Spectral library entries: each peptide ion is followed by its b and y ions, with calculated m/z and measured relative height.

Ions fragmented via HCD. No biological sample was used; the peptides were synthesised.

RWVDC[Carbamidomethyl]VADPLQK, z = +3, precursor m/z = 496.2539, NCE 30
```
mass=147.113;height=5.47 = y1
mass=243.158;height=7.93 = y4 2+
mass=275.171;height=14.49 = y2
mass=279.145;height=4.00 = b4 2+
mass=300.671;height=1.02 = y5 2+
mass=343.188;height=6.41 = b2
mass=359.160;height=5.38 = b5 2+
mass=388.255;height=5.17 = y3
mass=442.256;height=16.87 = b3
mass=485.308;height=100.00 = y4
mass=557.283;height=59.13 = b4
mass=600.335;height=24.76 = y5
mass=671.372;height=73.68 = y6
mass=717.314;height=95.31 = b5
mass=770.441;height=12.13 = y7
mass=816.382;height=19.20 = b6
mass=887.419;height=2.82 = b7
mass=1002.446;height=4.24 = b8
```

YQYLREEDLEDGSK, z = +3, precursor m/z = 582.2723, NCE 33
```
mass=147.113;height=10.16 = y1
mass=234.145;height=6.92 = y2
mass=291.166;height=28.61 = y3
mass=292.129;height=21.42 = b2
mass=324.664;height=0.31 = y6 2+
mass=362.692;height=0.21 = b5 2+
mass=406.193;height=11.60 = y4
mass=455.193;height=1.67 = b3
mass=491.735;height=0.22 = b7 2+
mass=535.236;height=5.84 = y5
mass=549.249;height=0.34 = b8 2+
mass=568.277;height=0.14 = b4
mass=589.270;height=5.75 = y10 2+
mass=645.812;height=14.53 = y11 2+
mass=648.320;height=9.10 = y6
mass=724.378;height=0.18 = b5
mass=727.344;height=100.00 = y12 2+
mass=763.347;height=3.85 = y7
mass=791.373;height=24.93 = y13 2+
mass=892.389;height=1.05 = y8
mass=982.463;height=0.42 = b7
mass=1021.432;height=1.67 = y9
mass=1097.490;height=1.50 = b8
mass=1177.533;height=0.76 = y10
mass=1210.574;height=0.18 = b9
```

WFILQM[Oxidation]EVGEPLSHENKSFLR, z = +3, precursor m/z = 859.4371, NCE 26
```
mass=175.119;height=8.08 = y1
mass=334.155;height=100.00 = b2
mass=447.239;height=51.32 = b3
mass=447.246;height=51.32 = y7 2+
mass=515.775;height=4.56 = y8 2+
mass=522.303;height=4.62 = y4
mass=559.291;height=8.29 = y9 2+
mass=560.323;height=4.86 = b4
mass=650.398;height=3.52 = y5
mass=664.359;height=35.11 = y11 2+
mass=688.382;height=4.15 = b5
mass=728.881;height=5.25 = y12 2+
mass=757.392;height=43.63 = y13 2+
mass=764.441;height=4.20 = y6
mass=806.926;height=34.50 = y14 2+
mass=871.447;height=21.42 = y15 2+
mass=893.484;height=4.39 = y7
mass=944.965;height=45.12 = y16 2+
mass=1008.994;height=49.22 = y17 2+
mass=1030.543;height=3.96 = y8
mass=1065.536;height=79.79 = y18 2+
mass=1117.575;height=5.03 = y9
mass=1122.078;height=44.43 = y19 2+
mass=1195.612;height=5.40 = y20 2+
mass=1327.712;height=15.70 = y11
mass=1513.776;height=5.88 = y13
```

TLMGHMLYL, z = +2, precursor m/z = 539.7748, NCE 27
```
mass=132.102;height=100.00 = y1
mass=215.139;height=34.47 = b2
mass=295.165;height=35.21 = y2
mass=540.260;height=53.81 = b5
mass=671.300;height=15.47 = b6
mass=784.384;height=59.67 = b7
mass=864.411;height=44.65 = y7
mass=947.448;height=45.02 = b8
```

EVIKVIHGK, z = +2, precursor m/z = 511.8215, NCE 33
```
mass=147.113;height=40.77 = y1
mass=204.134;height=67.19 = y2
mass=229.118;height=62.50 = b2
mass=341.193;height=72.85 = y3
mass=341.729;height=3.29 = b6 2+
mass=342.202;height=23.25 = b3
mass=397.766;height=37.40 = y7 2+
mass=438.769;height=8.28 = b8 2+
mass=447.300;height=11.00 = y8 2+
mass=454.277;height=37.70 = y4
mass=470.297;height=6.02 = b4
mass=553.346;height=78.27 = y5
mass=569.366;height=14.05 = b5
mass=681.441;height=100.00 = y6
mass=682.450;height=29.10 = b6
mass=794.525;height=73.93 = y7
mass=819.509;height=11.24 = b7
mass=876.530;height=6.67 = b8
```

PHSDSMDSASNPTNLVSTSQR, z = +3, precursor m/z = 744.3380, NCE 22
```
mass=175.119;height=7.60 = y1
mass=235.119;height=2.99 = b2
mass=303.178;height=3.13 = y2
mass=390.210;height=11.60 = y3
mass=429.158;height=4.86 = b8 2+
mass=464.677;height=9.34 = b9 2+
mass=491.257;height=19.23 = y4
mass=508.193;height=7.78 = b10 2+
mass=551.796;height=91.46 = y10 2+
mass=565.214;height=28.03 = b11 2+
mass=578.289;height=100.00 = y5
mass=608.818;height=15.87 = y11 2+
mass=613.741;height=3.96 = b12 2+
mass=652.334;height=5.07 = y12 2+
mass=655.250;height=11.40 = b6
mass=664.265;height=18.85 = b13 2+
mass=677.358;height=91.89 = y6
mass=721.286;height=35.74 = b14 2+
mass=770.277;height=9.71 = b7
mass=777.828;height=83.50 = b15 2+
mass=790.442;height=29.71 = y7
mass=827.362;height=23.32 = b16 2+
mass=857.309;height=4.98 = b8
mass=870.878;height=5.86 = b17 2+
mass=904.485;height=36.47 = y8
mass=928.346;height=12.55 = b9
mass=964.918;height=5.29 = b19 2+
mass=998.947;height=7.33 = y19 2+
mass=1005.532;height=10.25 = y9
mass=1015.379;height=9.28 = b10
mass=1102.585;height=36.67 = y10
mass=1129.422;height=38.45 = b11
```

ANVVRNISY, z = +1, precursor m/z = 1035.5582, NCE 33
```
mass=186.087;height=55.32 = b2
mass=285.156;height=100.00 = b3
mass=384.224;height=28.81 = b4
mass=540.325;height=64.36 = b5
mass=652.341;height=21.48 = y5
mass=654.368;height=32.62 = b6
mass=751.410;height=8.66 = y6
mass=767.452;height=20.87 = b7
mass=850.478;height=10.53 = y7
mass=854.484;height=18.90 = b8
```

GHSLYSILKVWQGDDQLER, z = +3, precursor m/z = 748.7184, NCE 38
```
mass=175.119;height=27.95 = y1
mass=195.088;height=100.00 = b2
mass=282.120;height=36.18 = b3
mass=304.162;height=4.93 = y2
mass=388.183;height=1.02 = y6 2+
mass=395.204;height=7.57 = b4
mass=417.246;height=4.28 = y3
mass=545.304;height=45.19 = y4
mass=549.819;height=0.91 = b10 2+
mass=558.267;height=8.57 = b5
mass=645.299;height=9.82 = b6
mass=660.331;height=33.52 = y5
mass=687.344;height=2.67 = y11 2+
mass=743.886;height=1.29 = y12 2+
mass=758.383;height=8.73 = b7
mass=775.358;height=5.29 = y6
mass=832.380;height=47.44 = y7
mass=843.944;height=1.12 = y14 2+
mass=871.467;height=7.61 = b8
mass=914.455;height=0.75 = b16 2+
mass=960.438;height=23.12 = y8
mass=1098.631;height=0.72 = b10
mass=1146.517;height=60.55 = y9
mass=1245.586;height=34.42 = y10
mass=1373.681;height=13.61 = y11
mass=1486.765;height=6.29 = y12
mass=1599.849;height=1.06 = y13
mass=1686.881;height=1.91 = y14
```

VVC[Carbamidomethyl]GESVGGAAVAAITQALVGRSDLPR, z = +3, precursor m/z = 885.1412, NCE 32
```
mass=175.119;height=10.53 = y1
mass=199.144;height=15.50 = b2
mass=272.172;height=6.72 = y2
mass=359.175;height=14.47 = b3
mass=385.256;height=29.27 = y3
mass=416.196;height=4.52 = b4
mass=500.283;height=1.77 = y4
mass=545.239;height=5.00 = b5
mass=632.271;height=6.15 = b6
mass=656.870;height=1.72 = y12 2+
mass=748.931;height=4.00 = y14 2+
mass=784.449;height=11.78 = y15 2+
mass=800.437;height=2.38 = y7
mass=833.984;height=10.39 = y16 2+
mass=869.502;height=14.31 = y17 2+
mass=905.021;height=10.73 = y18 2+
mass=933.531;height=20.76 = y19 2+
mass=962.042;height=100.00 = y20 2+
mass=1011.576;height=23.36 = y21 2+
mass=1012.590;height=12.95 = y9
mass=1055.092;height=35.82 = y22 2+
mass=1119.614;height=9.44 = y23 2+
mass=1148.124;height=20.28 = y24 2+
mass=1228.140;height=22.09 = y25 2+
```

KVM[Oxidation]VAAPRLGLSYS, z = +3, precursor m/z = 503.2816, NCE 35
```
mass=106.050;height=100.00 = y1
mass=188.107;height=0.21 = b3 2+
mass=228.171;height=10.01 = b2
mass=269.113;height=20.19 = y2
mass=273.159;height=2.94 = b5 2+
mass=375.206;height=7.59 = b3
mass=435.255;height=4.09 = b8 2+
mass=446.748;height=0.35 = y8 2+
mass=474.274;height=8.81 = b4
mass=491.797;height=1.06 = b9 2+
mass=520.308;height=11.30 = b10 2+
mass=545.312;height=6.09 = b5
mass=576.850;height=25.68 = b11 2+
mass=616.349;height=3.76 = b6
mass=620.366;height=76.86 = b12 2+
mass=701.897;height=7.50 = b13 2+
mass=892.489;height=1.43 = y8
mass=1039.608;height=0.65 = b10
mass=1152.692;height=0.47 = b11
mass=1239.724;height=0.92 = b12
```

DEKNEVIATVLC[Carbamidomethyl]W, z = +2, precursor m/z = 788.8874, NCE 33
```
mass=205.097;height=19.04 = y1
mass=245.077;height=1.63 = b2
mass=358.167;height=1.63 = b6 2+
mass=365.128;height=100.00 = y2
mass=414.709;height=3.09 = b7 2+
mass=450.227;height=4.48 = b8 2+
mass=478.212;height=13.85 = y3
mass=487.215;height=3.62 = b4
mass=500.751;height=5.53 = b9 2+
mass=577.280;height=1.65 = y4
mass=616.257;height=9.25 = b5
mass=678.328;height=2.40 = y5
mass=715.326;height=17.74 = b6
mass=749.365;height=2.66 = y6
mass=828.410;height=15.78 = b7
mass=862.449;height=1.78 = y7
mass=899.447;height=7.51 = b8
mass=1000.495;height=8.49 = b9
mass=1099.563;height=7.89 = b10
mass=1212.647;height=3.91 = b11
```

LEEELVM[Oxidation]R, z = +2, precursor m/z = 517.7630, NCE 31
```
mass=175.119;height=8.12 = y1
mass=243.134;height=77.00 = b2
mass=267.657;height=4.20 = y4 2+
mass=322.154;height=21.26 = y2
mass=332.178;height=0.48 = y5 2+
mass=372.177;height=12.33 = b3
mass=396.700;height=0.71 = y6 2+
mass=421.223;height=31.32 = y3
mass=461.221;height=0.82 = y7 2+
mass=501.219;height=5.84 = b4
mass=534.307;height=28.81 = y4
mass=614.303;height=1.46 = b5
mass=663.349;height=31.67 = y5
mass=713.372;height=0.31 = b6
mass=792.392;height=100.00 = y6
mass=921.435;height=28.27 = y7
```

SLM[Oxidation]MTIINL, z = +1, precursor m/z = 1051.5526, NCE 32
```
mass=201.123;height=7.27 = b2
mass=246.145;height=10.37 = y2
mass=348.159;height=100.00 = b3
mass=359.229;height=8.32 = y3
mass=479.199;height=31.23 = b4
mass=580.247;height=51.76 = b5
mass=693.331;height=17.05 = b6
mass=806.415;height=8.79 = b7
```

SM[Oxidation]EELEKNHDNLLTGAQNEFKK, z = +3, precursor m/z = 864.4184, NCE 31
```
mass=147.113;height=18.64 = y1
mass=235.075;height=27.61 = b2
mass=275.208;height=10.26 = y2
mass=364.117;height=18.25 = b3
mass=493.160;height=12.63 = b4
mass=615.259;height=16.21 = b10 2+
mass=665.362;height=25.90 = y5
mass=672.280;height=29.25 = b11 2+
mass=728.822;height=13.45 = b12 2+
mass=793.420;height=13.77 = y6
mass=864.937;height=100.00 = y15 2+
mass=921.479;height=28.69 = y8
mass=1022.527;height=78.27 = y9
mass=1135.611;height=28.05 = y10
mass=1179.090;height=10.76 = y20 2+
mass=1362.738;height=10.86 = y12
```